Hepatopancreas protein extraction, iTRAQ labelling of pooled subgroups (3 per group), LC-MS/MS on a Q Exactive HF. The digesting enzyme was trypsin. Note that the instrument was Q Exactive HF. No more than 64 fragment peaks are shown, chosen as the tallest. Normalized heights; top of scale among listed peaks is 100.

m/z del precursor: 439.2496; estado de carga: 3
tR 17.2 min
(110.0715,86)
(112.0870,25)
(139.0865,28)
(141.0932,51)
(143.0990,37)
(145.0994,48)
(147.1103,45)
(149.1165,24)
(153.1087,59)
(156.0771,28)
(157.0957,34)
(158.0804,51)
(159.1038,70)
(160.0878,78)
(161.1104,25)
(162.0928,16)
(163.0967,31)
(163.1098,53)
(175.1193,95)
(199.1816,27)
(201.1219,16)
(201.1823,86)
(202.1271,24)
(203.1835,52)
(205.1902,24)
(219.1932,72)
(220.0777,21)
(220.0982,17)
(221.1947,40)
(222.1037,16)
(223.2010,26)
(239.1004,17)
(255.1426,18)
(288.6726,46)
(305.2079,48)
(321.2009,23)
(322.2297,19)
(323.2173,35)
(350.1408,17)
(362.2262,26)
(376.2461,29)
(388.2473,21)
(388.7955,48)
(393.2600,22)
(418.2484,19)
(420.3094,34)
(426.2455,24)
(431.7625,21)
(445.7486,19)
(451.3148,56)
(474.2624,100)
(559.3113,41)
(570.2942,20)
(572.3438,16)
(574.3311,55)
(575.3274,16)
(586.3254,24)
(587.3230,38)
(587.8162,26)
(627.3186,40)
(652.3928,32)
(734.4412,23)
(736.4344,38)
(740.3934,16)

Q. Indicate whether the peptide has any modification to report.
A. Yes. Modification entry: an iTRAQ 8-plex tag on the N-terminus.

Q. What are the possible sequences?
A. [iTRAQ8plex]-RDIGGSGPPR - near certain, 99%

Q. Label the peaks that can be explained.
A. 112.0870 immonium R-NH3 | 175.1193 y1+ | 255.1426 y2-NH3+ | 288.6726 b2++ | 426.2455 y4+ | 445.7486 b6++ | 474.2624 b7++ | 559.3113 b2-NH3+ | 570.2942 y6+ | 627.3186 y7+ | 740.3934 y8+